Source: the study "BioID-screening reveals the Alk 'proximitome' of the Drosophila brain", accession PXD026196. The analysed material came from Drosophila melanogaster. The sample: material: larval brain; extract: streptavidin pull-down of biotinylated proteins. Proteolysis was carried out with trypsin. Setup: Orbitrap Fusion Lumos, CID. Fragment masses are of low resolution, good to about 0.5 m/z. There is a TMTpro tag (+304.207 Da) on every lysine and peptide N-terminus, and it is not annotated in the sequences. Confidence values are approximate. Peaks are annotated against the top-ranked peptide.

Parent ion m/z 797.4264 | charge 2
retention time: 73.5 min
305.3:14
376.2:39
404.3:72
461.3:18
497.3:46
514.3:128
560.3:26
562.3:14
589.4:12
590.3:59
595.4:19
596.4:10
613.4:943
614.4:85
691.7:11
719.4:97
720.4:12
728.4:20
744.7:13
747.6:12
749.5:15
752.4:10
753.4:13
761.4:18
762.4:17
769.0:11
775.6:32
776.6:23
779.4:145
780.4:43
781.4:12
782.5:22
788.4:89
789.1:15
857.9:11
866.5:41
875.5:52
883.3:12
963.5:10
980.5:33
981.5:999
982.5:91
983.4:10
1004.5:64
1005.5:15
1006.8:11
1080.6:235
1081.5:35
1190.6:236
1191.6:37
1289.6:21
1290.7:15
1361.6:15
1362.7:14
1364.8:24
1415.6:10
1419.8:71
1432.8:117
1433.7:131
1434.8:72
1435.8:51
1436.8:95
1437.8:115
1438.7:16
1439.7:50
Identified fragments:
| m/z | ion |
|---|---|
| 514.3 | y4 |
| 613.4 | y5 +V |
| 875.5 | y7 +FD |
| 1004.5 | y8 +E |
| 1190.6 | y10 +GE |
| 404.3 | b1 +V |
| 590.3 | b3 +GE |
| 719.4 | b4 +E |
| 866.5 | b5 +F |
| 981.5 | b6 +D |
| 1080.6 | b7 +V |
| 1419.8 | b10 +PLE |
| 497.3 | y4-NH3 |
| 376.2 | a1 |
| 788.4 | p-H2O^2 |
| 614.4 | y5 M+1 |
| 720.4 | b4 M+1 |
| 982.5 | b6 M+1 |
| 1005.5 | y8 M+1 |
| 1081.5 | b7 M+1 |
| 1191.6 | y10 M+1 |
Peptide call: VGEEFDVPLER (0.99)
Modified residues: only the fixed ones
Molecular formula: C65[13C]7H113N15[15N]2O23
Precursor mass error: +0.7 ppm
Share of listed intensity explained: 71%
Bond coverage: 7 of 10
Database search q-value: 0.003
Neutral mass: 1592.838 Da
Residues whose order the peaks leave open: G2-E3, P8-E10